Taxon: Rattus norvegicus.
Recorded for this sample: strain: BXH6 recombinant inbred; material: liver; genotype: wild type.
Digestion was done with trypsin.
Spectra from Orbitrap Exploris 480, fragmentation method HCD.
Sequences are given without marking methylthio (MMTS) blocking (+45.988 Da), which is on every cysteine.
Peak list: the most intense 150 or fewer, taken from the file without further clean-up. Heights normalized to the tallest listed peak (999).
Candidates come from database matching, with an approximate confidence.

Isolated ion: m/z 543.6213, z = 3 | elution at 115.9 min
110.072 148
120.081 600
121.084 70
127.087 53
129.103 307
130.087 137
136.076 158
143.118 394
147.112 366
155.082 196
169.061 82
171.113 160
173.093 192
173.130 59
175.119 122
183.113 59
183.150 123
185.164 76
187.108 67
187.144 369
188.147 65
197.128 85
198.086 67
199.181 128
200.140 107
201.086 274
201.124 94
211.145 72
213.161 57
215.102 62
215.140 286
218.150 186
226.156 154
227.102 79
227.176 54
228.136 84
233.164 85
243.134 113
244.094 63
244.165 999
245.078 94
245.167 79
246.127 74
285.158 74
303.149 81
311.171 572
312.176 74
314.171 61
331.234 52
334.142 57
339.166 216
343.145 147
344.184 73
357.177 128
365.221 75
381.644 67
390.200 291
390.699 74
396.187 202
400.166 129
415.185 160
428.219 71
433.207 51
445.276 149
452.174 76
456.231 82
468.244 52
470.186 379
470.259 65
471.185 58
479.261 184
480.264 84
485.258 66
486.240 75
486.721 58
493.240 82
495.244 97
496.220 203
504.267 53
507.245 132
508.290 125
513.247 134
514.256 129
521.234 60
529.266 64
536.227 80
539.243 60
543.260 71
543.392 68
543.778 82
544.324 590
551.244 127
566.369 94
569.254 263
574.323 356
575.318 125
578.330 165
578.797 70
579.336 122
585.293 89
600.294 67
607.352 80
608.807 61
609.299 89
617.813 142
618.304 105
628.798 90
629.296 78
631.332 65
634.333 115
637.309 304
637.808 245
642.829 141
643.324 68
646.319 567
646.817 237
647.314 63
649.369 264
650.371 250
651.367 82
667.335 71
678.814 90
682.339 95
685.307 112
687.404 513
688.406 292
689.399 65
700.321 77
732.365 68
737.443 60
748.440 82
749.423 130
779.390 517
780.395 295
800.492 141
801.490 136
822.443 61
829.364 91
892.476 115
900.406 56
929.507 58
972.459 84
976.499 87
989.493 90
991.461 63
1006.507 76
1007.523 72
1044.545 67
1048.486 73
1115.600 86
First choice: AEVDVADELLENLAK (prob. 99%)
Formula: C70H117N17O27
Precursor error: +7.1 ppm
Share of listed intensity explained: 23%
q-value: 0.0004
From protein: Sad1 and UNC84 domain containing 1 (Get4, A0A8I6A965)
Precursor neutral mass: 1627.842 Da
Marked peaks:
mz,ion
129.103,y1-H2O
130.087,y1-NH3
147.112,y1
173.093,a2
200.140,y2-H2O
201.086,b2
201.124,y2-NH3
218.150,y2
314.171,int VDV
331.234,y3
339.166,int LEN-H2O
357.177,int LEN
415.185,b4
428.219,int ENLA
445.276,y4
470.259,int LLEN
574.323,y5
585.293,b6
687.404,y6
688.406,y6 isotope
700.321,b7
779.390,y14++
800.492,y7
801.490,y7 isotope
829.364,b8
1044.545,y9
1115.600,y10